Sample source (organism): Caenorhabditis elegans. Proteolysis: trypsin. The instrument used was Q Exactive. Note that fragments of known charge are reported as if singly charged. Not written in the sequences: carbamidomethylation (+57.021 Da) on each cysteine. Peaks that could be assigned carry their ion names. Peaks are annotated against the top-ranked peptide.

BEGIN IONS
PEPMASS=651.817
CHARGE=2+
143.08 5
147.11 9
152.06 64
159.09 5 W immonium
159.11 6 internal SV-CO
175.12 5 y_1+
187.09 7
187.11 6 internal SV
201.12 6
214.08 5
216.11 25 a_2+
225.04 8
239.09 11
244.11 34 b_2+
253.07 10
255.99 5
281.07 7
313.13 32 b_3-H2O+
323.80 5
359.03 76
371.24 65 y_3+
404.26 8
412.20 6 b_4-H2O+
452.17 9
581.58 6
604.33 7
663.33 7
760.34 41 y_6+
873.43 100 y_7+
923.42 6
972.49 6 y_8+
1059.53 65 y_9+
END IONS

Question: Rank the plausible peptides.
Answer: GWSVLCNDPVR (0.99)

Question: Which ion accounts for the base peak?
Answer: m/z 873.43 is identified as y_7+, representing the last 7 residues (LCNDPVR), charge 1+.

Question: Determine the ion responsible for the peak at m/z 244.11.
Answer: The ion observed at m/z 244.11 is b_2+. It represents the first 2 residues (GW), charge 1+.